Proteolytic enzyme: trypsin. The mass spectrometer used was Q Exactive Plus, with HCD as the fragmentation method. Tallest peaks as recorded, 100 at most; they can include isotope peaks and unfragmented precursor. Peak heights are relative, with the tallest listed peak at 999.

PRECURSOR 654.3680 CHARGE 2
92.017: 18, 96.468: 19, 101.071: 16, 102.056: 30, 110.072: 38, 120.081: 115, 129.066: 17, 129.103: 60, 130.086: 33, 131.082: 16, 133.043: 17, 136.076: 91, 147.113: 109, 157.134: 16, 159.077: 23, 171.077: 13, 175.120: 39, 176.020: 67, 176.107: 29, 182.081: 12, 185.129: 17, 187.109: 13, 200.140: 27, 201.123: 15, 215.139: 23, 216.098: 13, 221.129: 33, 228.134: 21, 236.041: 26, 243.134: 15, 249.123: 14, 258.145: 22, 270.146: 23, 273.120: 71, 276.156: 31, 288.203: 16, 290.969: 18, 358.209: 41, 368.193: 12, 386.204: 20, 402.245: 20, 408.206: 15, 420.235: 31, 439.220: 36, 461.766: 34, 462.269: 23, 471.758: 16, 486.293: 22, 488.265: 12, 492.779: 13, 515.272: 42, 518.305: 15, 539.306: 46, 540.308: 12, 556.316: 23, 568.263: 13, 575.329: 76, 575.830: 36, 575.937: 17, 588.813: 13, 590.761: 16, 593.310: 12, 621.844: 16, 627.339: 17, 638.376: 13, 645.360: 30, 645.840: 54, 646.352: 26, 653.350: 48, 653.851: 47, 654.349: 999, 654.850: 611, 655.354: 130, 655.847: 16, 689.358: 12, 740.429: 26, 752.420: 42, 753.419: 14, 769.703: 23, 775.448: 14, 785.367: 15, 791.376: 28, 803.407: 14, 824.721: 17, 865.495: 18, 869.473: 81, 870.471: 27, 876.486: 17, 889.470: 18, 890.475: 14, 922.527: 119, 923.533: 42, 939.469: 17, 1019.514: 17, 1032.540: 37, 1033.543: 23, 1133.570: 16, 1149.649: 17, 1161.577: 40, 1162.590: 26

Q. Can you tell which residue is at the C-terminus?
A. R (arginine).

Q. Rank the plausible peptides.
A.
- SAGGIGLNVHNIR (prob. 0.90)

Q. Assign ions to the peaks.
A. y1 (175.12), y2 (288.20), y3 (402.25), y4 (539.31), y5 (638.38), y6 (752.42), y7 (865.50), y8 (922.53), y8++ (461.77), y9++ (518.31), y11 (1149.65), y11++ (575.33), b2 (159.08), b3 (216.10), b4 (273.12), b5 (386.20), b7 (556.32), b5-H2O (368.19), a2 (131.08), a5 (358.21), p-H2O++ (645.36), internal GGI (228.13), imm. H (110.07), y8++ iso1 (462.27), y4 iso1 (540.31), y11++ iso1 (575.83), y6 iso1 (753.42), y8 iso1 (923.53)

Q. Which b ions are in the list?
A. b2, b3, b4, b5 and b7.